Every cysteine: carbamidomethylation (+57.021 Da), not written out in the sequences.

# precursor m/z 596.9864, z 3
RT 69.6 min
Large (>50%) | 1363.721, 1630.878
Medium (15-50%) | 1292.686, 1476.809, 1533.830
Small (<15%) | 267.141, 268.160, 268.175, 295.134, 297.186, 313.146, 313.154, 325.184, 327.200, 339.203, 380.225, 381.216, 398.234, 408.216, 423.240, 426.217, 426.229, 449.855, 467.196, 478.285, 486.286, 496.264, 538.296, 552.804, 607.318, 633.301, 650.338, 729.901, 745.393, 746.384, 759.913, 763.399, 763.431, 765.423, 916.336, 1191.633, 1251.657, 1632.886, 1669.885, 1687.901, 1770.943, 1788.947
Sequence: TGPGIATSLIDLGDRFR
Estimated confidence: secure
Monoisotopic mass: 1787.9530 Da
Matched intensity: 85%
Backbone bonds with an ion: 11 of 16
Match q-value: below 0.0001
Measured neutral mass: 1787.937 Da
Assigned peaks: 478.29 -> y3 +RFR, 650.34 -> y5 +GD, 496.26 -> y8²⁺ +IDL, 552.80 -> y9²⁺ +L, 1191.63 -> y10 +S, 1292.69 -> y11 +T, 1363.72 -> y12 +A, 1476.81 -> y13 +I, 1533.83 -> y14 +G, 1630.88 -> y15 +P, 1687.90 -> y16 +G, 313.15 -> b4, 426.23 -> b5 +I, 633.30 -> y5-NH3, 745.39 -> y6-H2O, 746.38 -> y6-NH3, 729.90 -> y13-H2O²⁺, 1669.89 -> y16-H2O, 295.13 -> b4-H2O, 408.22 -> b5-H2O, 398.23 -> a5, 1788.95 -> parent, 325.18 -> int. GPGI

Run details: The protease here was trypsin.